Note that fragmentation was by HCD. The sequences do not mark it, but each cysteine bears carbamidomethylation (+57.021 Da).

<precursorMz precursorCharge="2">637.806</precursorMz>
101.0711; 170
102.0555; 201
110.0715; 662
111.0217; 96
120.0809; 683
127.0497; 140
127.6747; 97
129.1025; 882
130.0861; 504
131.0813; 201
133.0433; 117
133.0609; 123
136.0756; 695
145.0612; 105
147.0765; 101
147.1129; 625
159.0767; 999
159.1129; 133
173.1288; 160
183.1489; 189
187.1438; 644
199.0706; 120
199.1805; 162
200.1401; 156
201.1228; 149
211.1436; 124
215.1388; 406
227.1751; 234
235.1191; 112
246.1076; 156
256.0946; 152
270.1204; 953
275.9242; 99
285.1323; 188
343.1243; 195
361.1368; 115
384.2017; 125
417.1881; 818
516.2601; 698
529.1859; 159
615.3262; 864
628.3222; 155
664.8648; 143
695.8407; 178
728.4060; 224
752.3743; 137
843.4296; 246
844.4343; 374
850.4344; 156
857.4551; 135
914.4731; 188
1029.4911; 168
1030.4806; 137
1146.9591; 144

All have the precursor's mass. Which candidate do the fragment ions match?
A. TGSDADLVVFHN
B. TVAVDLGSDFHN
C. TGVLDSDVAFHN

A, namely TGSDADLVVFHN. Matched b and y ion counts: 12 for A, 4 for B and 4 for C.

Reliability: 0.99
Peak annotations: 133.06 -> y1, 270.12 -> y2, 417.19 -> y3, 516.26 -> y4, 615.33 -> y5, 728.41 -> y6, 843.43 -> y7, 914.47 -> y8, 1029.49 -> y9, 159.08 -> b2, 246.11 -> b3, 361.14 -> b4, 343.12 -> b4-H2O, 529.19 -> b6-H2O, 131.08 -> a2, 127.05 -> internal-GS-H2O, 145.06 -> internal-GS, 285.13 -> internal-FH, 384.20 -> internal-VFH, 110.07 -> imm H, 120.08 -> imm F